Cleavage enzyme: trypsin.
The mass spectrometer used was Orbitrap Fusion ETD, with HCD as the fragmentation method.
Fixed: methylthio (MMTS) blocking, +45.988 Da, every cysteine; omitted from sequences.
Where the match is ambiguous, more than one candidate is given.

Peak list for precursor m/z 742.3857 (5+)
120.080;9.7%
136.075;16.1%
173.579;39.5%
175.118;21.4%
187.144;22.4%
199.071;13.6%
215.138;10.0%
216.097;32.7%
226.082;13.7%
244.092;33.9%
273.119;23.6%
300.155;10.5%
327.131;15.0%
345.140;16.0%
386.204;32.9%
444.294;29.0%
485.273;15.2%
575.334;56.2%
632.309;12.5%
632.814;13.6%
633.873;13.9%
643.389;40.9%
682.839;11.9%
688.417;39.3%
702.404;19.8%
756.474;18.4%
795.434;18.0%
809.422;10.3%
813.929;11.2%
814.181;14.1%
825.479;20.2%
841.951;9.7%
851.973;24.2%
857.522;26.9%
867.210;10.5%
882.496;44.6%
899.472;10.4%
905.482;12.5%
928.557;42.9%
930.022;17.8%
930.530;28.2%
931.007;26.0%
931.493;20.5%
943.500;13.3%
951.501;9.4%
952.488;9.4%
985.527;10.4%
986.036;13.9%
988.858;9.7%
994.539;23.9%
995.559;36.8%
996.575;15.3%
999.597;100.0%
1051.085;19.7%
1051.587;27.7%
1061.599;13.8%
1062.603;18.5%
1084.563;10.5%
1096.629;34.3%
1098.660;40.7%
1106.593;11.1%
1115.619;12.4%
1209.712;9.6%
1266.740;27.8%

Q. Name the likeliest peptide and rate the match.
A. NETLDATHLAEFHQIEGVIADHGLTLGHLMGVLR (confident)

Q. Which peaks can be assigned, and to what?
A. 575.334 = y5 | 882.496 = y8 | 688.417 = y6 | 1096.629 = y10 | 244.092 = b2 | 216.097 = a2 | 444.294 = y4 | 930.530 = y18 2+ 13C | 1266.740 = y12 | 1051.587 = y20 2+ 13C | 851.973 = y16 2+ | 994.539 = y19 2+ | 187.144 = internal-TL-CO | 175.118 = y1 | 825.479 = y7 | 702.404 = y13 2+ | 1051.085 = y20 2+ | 795.434 = y15 2+ | 930.022 = y18 2+ | 345.140 = b3 | 327.131 = b3-H2O | 633.873 = y12 2+ | 986.036 = y19-NH3 2+ | 226.082 = b2-H2O | 1106.593 = y21-NH3 2+ | 300.155 = internal-LDA | 985.527 = y19-H2O 2+ | 215.138 = internal-TL | 120.080 = immonium F | 1209.712 = y11

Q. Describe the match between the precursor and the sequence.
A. The error is +0.8 ppm, given a calculated m/z of 742.3851.

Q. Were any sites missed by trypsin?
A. No, none.

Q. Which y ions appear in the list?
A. y1, y4, y5, y6, y7, y8, y10, y11, y12, y13, y15, y16, y18, y19 and y20.